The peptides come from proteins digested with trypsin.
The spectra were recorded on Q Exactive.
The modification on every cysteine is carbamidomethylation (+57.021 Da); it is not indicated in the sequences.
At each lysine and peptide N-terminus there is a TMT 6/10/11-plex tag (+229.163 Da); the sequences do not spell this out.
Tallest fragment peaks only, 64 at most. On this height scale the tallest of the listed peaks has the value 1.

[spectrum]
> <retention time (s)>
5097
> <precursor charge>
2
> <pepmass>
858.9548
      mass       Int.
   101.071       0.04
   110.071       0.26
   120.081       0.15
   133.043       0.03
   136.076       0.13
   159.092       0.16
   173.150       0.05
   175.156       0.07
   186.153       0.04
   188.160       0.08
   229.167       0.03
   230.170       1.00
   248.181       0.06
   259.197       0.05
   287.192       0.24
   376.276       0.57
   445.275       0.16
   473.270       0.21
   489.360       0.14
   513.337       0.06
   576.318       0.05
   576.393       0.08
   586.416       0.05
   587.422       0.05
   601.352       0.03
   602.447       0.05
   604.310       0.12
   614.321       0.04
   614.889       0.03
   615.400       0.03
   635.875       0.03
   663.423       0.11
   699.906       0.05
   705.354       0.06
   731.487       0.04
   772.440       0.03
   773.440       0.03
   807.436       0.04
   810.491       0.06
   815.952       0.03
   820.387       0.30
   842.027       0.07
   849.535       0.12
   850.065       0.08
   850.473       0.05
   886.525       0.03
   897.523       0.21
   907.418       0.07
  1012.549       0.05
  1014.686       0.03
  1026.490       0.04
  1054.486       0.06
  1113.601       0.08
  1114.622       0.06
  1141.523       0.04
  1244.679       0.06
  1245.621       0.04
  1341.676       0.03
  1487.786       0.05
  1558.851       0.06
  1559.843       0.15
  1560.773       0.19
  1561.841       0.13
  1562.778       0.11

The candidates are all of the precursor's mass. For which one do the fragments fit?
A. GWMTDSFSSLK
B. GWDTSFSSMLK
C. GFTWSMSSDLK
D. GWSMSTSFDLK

A.

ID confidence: very high
Peak annotations:
376.276  y1 +K
489.360  y2 +L
576.393  y3 +S
663.423  y4 +S
810.491  y5 +F
897.523  y6 +S
1012.549  y7 +D
1113.601  y8 +T
287.192  b1 +G
473.270  b2 +W
604.310  b3 +M
705.354  b4 +T
820.387  b5 +D
907.418  b6 +S
1054.486  b7 +F
1141.523  b8 +S
259.197  a1
445.275  a2
576.318  a3
1026.490  a7
120.081  Imm-F
159.092  Imm-W
230.170  whole tag